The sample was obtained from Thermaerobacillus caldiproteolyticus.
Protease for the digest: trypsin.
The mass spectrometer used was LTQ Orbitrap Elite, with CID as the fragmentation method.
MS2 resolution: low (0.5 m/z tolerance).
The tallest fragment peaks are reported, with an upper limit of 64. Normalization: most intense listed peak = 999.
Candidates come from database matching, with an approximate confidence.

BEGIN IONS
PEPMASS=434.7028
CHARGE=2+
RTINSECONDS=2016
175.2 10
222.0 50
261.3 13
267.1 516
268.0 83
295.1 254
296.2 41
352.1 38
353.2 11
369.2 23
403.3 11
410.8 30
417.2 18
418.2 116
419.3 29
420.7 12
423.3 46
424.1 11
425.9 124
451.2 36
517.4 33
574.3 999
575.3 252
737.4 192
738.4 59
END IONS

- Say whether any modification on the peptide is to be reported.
  Modifications to report: none.

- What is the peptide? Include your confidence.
  MYGVNER (0.99)

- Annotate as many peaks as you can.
  574.3 [y5], 267.1 [a2], 295.1 [b2], 575.3 [y5 iso1], 737.4 [y6], 425.9 [precursor-H2O(2+)], 418.2 [y3], 738.4 [y6 iso1], 423.3 [a4], 352.1 [b3], 451.2 [b4], 517.4 [y4], 419.3 [y3 iso1], 369.2 [y6(2+)], 353.2 [b3 iso1], 175.2 [y1]